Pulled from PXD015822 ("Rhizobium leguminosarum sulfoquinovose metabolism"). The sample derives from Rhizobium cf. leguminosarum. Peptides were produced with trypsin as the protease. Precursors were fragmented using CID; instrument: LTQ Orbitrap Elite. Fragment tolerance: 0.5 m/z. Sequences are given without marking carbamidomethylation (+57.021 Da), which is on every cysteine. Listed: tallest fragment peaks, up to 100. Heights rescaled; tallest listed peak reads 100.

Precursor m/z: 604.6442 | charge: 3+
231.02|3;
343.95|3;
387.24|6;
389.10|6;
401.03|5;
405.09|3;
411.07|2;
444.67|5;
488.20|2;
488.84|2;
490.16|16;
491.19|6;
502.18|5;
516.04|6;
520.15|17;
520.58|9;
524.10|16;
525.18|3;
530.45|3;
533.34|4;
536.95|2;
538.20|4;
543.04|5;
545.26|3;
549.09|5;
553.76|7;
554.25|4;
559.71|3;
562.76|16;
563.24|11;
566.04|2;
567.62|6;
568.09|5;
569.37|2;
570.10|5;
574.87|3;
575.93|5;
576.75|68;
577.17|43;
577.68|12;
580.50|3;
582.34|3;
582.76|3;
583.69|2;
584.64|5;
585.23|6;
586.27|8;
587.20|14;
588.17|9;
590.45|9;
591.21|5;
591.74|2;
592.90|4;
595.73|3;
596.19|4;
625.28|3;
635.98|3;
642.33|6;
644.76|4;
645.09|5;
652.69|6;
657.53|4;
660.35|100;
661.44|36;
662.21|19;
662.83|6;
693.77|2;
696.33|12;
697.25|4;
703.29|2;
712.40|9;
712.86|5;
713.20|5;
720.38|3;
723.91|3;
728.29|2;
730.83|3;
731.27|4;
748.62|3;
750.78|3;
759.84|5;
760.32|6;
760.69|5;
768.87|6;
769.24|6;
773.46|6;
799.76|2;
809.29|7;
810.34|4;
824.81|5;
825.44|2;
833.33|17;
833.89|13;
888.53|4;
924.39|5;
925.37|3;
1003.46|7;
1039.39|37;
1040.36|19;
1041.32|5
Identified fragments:
m/z 389.10: y3+ +LEK
m/z 490.16: y4+ +T
m/z 660.35: y6+ +GL
m/z 773.46: y7+ +I
m/z 888.53: y8+ +D
m/z 1003.46: y9+ +D
m/z 587.20: y11++ +GL
m/z 411.07: b3+ +HCL
m/z 524.10: b4+ +L
m/z 696.33: b6+ +N[Deamidated]G
m/z 809.29: b7+ +L
m/z 924.39: b8+ +D
m/z 1039.39: b9+ +D
m/z 520.15: b9++
m/z 576.75: b10++ +I
m/z 712.40: b13++ +GLT
m/z 833.33: b15++ +LE
m/z 642.33: y6-H2O+
m/z 491.19: y4+ iso1
m/z 525.18: b4+ iso1
m/z 661.44: y6+ iso1
m/z 697.25: b6+ iso1
m/z 810.34: b7+ iso1
m/z 925.37: b8+ iso1
m/z 1040.36: b9+ iso1
First choice: HCLLN[Deamidated]GLDDIGLTLEK
Reliability: almost certain
Other possibilities: none close
Mods: deamidation on N5; Molecular formula: C78H130N20O27S; Precursor error: -1.5 ppm; Explained intensity: 51%; Stretches of unproven order: H1-L3, G11-L12, L14-E15